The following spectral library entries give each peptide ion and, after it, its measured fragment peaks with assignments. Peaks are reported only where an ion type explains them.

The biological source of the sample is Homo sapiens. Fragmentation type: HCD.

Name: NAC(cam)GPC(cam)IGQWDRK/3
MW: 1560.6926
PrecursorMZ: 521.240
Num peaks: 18
101.071 24 imm. Q
129.102 100 y1-H2O
130.086 17 y1-NH3
133.043 32 imm. C(cam)
147.112 27 y1
158.092 58 a2
159.091 13 imm. W
186.087 28 b2
303.214 30 y2
315.110 22 internal C(cam)GP
580.289 28 y9 2+
604.322 18 y4
608.798 31 y10 2+
688.810 17 y11 2+
732.373 10 y5
789.397 53 y6
902.483 20 y7
1062.503 12 y8
Estimated confidence: near certain, 99%

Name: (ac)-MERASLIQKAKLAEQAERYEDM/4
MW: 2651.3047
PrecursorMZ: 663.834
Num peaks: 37
101.071 21 imm. Q
102.055 11 imm. E
104.053 31 imm. M
136.075 11 imm. Y
146.063 7 a1
150.058 50 y1
200.139 8 internal KA
265.085 24 y2
576.813 8 b10-H2O 2+
585.817 14 b10 2+
599.254 9 b5-H2O
617.270 25 b5
649.865 10 b11 2+
659.578 19 p-NH3 4+
659.826 17 p-NH3 4+ isotope
697.403 6 b12-H2O 2+
697.901 7 b12-H2O 2+ isotope
699.380 8 b18 3+
702.358 13 a6
706.406 12 b12 2+
713.287 11 y5
730.353 100 b6
777.360 9 y13 2+
796.748 18 b20 3+
806.448 12 b14 2+
832.903 6 y14-NH3 2+
835.089 44 b21 3+
841.413 19 y14 2+
870.474 6 b15 2+
896.444 7 y15-H2O 2+
896.932 17 y15-NH3 2+
905.439 11 y15 2+
913.369 44 y7
971.495 24 b8
1024.404 7 y8-NH3
1041.428 14 y8
1241.506 6 y10
Estimated confidence: near certain, 99%

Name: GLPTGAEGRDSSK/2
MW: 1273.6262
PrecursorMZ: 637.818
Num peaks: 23
129.102 5 y1-H2O
130.086 2 y1-NH3
143.117 10 a2
147.112 4 y1
171.112 8 b2
199.107 5 internal PT
234.144 2 y2
321.176 3 y3
327.163 2 internal PTGA
453.716 4 y9 2+
504.239 6 y10 2+
543.761 11 y11-H2O 2+
552.766 100 y11 2+
609.306 2 y12 2+
628.817 3 p-H2O 2+
649.326 4 y6
778.360 4 y7
849.401 2 y8
906.425 15 y9
954.461 2 b10
1007.473 9 y10
1086.512 1 y11-H2O
1104.526 8 y11
Estimated confidence: near certain, 99%